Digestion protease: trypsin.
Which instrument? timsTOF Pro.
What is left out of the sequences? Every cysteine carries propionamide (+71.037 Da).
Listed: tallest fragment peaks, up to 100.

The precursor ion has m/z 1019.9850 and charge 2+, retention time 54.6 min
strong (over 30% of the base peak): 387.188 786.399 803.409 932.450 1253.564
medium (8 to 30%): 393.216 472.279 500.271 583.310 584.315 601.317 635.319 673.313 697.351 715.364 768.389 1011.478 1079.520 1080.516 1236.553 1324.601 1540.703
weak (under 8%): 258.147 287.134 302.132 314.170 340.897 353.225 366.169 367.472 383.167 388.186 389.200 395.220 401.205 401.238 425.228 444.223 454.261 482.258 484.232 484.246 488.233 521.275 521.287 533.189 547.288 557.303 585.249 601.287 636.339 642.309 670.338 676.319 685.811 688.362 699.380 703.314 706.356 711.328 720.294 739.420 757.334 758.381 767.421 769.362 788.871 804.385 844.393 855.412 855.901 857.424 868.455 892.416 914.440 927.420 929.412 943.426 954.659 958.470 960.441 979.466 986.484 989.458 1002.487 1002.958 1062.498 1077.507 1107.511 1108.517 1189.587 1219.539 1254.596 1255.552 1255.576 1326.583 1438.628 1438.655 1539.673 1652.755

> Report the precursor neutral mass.
2037.955 Da, the result of (m/z minus 1.00728) times 2.

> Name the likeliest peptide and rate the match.
SVAEITNACFEPANQM[Oxidation]VK (prob. 99%)

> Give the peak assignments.
b3 = 258.15 | internal TNA = 287.13 | internal AEI = 314.17 | b4 = 387.19 | y3 = 393.22 | a5 = 472.28 | b5-H2O = 482.26 | b5 = 500.27 | y4 = 521.28 | b6-H2O = 583.31 | b6 = 601.32 | y5 = 635.32 | b7-H2O = 697.35 | y6 = 706.36 | b7 = 715.36 | b8-H2O = 768.39 | b8 = 786.40 | y7 = 803.41 | y8-CH4SO = 868.46 | y8-H2O = 914.44 | y8 = 932.45 | b9-NH3 = 943.43 | b9 = 960.44 | p-NH3^2 = 1011.48 | y9-NH3 = 1062.50 | y9 = 1079.52 | b10 = 1107.51 | b10+i = 1108.52 | b11-NH3 = 1219.54 | b11 = 1236.55 | y10 = 1253.56 | y11 = 1324.60 | y12 = 1438.66

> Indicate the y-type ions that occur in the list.
y3, y4, y5, y6, y7, y8, y9, y10, y11 and y12.

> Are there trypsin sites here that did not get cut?
None were missed.

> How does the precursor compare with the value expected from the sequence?
From the calculated m/z, 1019.9823, an error of +2.7 ppm follows.